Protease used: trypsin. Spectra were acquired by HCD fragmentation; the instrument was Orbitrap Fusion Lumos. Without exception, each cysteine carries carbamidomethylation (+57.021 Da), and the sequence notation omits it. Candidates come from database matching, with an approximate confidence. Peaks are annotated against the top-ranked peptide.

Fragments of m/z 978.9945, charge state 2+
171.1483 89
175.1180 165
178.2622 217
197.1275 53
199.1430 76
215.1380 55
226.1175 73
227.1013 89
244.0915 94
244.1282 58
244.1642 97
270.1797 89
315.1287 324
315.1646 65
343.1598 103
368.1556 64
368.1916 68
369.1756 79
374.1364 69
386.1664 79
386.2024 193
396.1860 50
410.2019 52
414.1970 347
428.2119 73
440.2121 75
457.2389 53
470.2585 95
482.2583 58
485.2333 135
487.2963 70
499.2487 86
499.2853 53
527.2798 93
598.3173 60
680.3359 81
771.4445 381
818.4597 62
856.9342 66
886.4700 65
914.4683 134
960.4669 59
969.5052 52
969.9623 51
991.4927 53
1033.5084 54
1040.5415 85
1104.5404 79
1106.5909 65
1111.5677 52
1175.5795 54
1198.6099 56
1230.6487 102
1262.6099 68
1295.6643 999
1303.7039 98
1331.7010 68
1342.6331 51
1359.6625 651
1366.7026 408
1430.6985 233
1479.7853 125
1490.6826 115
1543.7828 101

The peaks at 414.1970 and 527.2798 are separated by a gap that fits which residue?
Peak-to-peak difference 113.0828; matches leucine or isoleucine (L/I), residue mass 113.0841.

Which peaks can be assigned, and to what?
y1+ 175.1180; y4+ 487.2963; y7+ 771.4445; y8+ 886.4700; y9+ 1033.5084; y10+ 1104.5404; y11+ 1175.5795; y12+ 1262.6099; y13+ 1359.6625; y13++ 680.3359; y14+ 1430.6985; y15+ 1543.7828; b4+ 315.1287; b5+ 414.1970; b6+ 527.2798; b7+ 598.3173; y9-CH4SO+ 969.5052; y10-CH4SO+ 1040.5415; y12-CH4SO+ 1198.6099; y13-CH4SO+ 1295.6643; y13-NH3+ 1342.6331; y14-CH4SO+ 1366.7026; y15-CH4SO+ 1479.7853; b5-H2O+ 396.1860; a5+ 386.2024; a6+ 499.2853; internal GAD 244.0915; internal GADV 343.1598

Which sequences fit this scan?
AGADVIAPSAAM[Oxidation]DGQVQAIR (0.99)

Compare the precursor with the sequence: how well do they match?
With a calculated m/z of 978.9940, the error comes to +0.5 ppm.

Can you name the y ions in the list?
y1, y4, y7, y8, y9, y10, y11, y12, y13, y14 and y15.

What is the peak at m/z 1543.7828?
m/z 1543.7828: y15+, the last 15 residues (IAPSAAMDGQVQAIR), charge 1+.